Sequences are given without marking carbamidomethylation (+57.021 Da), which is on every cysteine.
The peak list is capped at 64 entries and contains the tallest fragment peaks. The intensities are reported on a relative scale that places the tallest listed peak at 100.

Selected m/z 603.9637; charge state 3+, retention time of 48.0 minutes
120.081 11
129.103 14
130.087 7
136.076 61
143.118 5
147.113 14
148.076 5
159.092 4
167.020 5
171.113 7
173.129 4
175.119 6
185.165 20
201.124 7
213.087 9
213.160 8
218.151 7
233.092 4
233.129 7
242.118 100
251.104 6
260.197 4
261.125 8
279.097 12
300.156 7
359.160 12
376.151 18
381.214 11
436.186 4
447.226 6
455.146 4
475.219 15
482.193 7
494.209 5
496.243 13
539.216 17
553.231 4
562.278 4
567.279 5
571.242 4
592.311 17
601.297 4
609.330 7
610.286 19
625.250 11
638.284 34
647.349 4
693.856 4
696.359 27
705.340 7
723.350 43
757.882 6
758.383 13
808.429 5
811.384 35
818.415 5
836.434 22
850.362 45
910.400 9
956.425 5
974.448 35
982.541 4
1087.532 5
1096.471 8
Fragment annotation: 147.11 y1; 218.15 y2; 381.21 y3; 496.24 y4; 609.33 y5; 696.36 y6; 811.38 y7; 974.45 y8; 1087.53 y9; 592.31 b6; 723.35 b7; 836.43 b8; 129.10 y1-H2O; 130.09 y1-NH3; 201.12 y2-NH3; 705.34 b7-H2O; 251.10 int(YD-CO); 279.10 int(YD); 120.08 Imm-F; 136.08 Imm-Y
Interpretation: KTTGFGMIYDSLDYAK
Conf.: 0.99
Modifications: none
Formula: C82H124N18O26S
Calculated mass: 1808.8655 Da
Error: +2.1 ppm
Protein: Small ribosomal subunit protein eS24 (RPS24, P62847)
Protein positions: 68-83
Species: Homo sapiens

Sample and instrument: The sample comes from Homo sapiens. Fragmentation type: HCD.